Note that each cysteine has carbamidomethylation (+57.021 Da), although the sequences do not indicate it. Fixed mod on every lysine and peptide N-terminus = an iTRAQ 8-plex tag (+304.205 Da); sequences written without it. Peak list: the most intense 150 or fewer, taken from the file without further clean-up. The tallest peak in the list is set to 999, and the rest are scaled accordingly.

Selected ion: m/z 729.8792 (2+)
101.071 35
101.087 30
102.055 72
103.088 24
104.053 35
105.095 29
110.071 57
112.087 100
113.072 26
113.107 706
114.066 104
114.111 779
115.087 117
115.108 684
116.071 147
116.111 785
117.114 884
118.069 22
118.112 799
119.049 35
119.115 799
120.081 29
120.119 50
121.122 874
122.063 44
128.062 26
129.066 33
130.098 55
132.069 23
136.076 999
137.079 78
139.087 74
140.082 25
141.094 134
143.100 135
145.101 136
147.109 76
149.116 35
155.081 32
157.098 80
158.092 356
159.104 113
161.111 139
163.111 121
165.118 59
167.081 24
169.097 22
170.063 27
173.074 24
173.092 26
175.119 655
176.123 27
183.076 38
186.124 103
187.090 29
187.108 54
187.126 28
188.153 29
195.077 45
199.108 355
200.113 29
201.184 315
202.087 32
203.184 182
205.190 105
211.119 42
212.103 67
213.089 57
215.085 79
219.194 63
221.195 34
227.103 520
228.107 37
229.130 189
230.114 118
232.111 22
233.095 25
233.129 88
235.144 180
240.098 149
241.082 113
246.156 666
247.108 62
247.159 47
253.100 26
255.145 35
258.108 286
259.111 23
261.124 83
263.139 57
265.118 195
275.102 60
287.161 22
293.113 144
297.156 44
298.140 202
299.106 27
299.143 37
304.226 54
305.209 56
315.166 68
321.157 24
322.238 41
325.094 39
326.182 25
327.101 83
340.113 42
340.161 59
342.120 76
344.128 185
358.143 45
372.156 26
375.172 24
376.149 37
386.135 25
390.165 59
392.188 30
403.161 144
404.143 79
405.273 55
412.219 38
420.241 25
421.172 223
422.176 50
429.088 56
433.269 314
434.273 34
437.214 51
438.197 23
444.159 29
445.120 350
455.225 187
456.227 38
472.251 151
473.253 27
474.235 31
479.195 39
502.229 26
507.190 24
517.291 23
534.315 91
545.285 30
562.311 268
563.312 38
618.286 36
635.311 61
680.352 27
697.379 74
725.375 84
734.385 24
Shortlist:
1. QEYVYPEAR | high
Modified residues: only the fixed ones
Elemental formula: C59[13C]7H99N16[15N]O20
Theoretical neutral mass: 1457.7457 Da
Error: -1.3 ppm
Bond coverage: 7 of 8
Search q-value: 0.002
From protein: Calcium uniporter protein (Mcu, A6K3V1)
Location: 286-294
Observed mass: 1457.744 Da
Residues whose order the peaks leave open: P6-E7
Ions assigned: 101.07 -> immonium Q | 102.06 -> immonium E | 112.09 -> immonium R-NH3 | 113.11 -> reporter ion | 114.11 -> reporter ion | 115.11 -> reporter ion | 116.11 -> reporter ion | 117.11 -> reporter ion | 118.11 -> reporter ion | 119.12 -> reporter ion | 120.12 -> reporter ion | 121.12 -> reporter ion | 136.08 -> immonium Y | 137.08 -> immonium Y M+1 | 158.09 -> y1-NH3 | 175.12 -> y1 | 176.12 -> y1 M+1 | 229.13 -> y2-NH3 | 246.16 -> y2 | 247.16 -> y2 M+1 | 298.14 -> int PEA | 299.14 -> int PEA M+1 | 305.21 -> tag ion | 372.16 -> int YPE-H2O | 390.17 -> int YPE | 405.27 -> a1 | 433.27 -> b1 | 434.27 -> b1 M+1 | 455.23 -> y4-NH3 | 456.23 -> y4-NH3 M+1 | 472.25 -> y4 | 473.25 -> y4 M+1 | 534.32 -> a2 | 545.29 -> b2-NH3 | 562.31 -> b2 | 563.31 -> b2 M+1 | 618.29 -> y5-NH3 | 635.31 -> y5 | 697.38 -> a3 | 725.38 -> b3 | 734.39 -> y6

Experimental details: Species: Rattus rattus. Recorded for this sample: material: INS-1E insulinoma cells; strain: INS-1E. Digestion of the proteins employed trypsin. Spectra were acquired by HCD fragmentation; the instrument was LTQ Orbitrap Velos.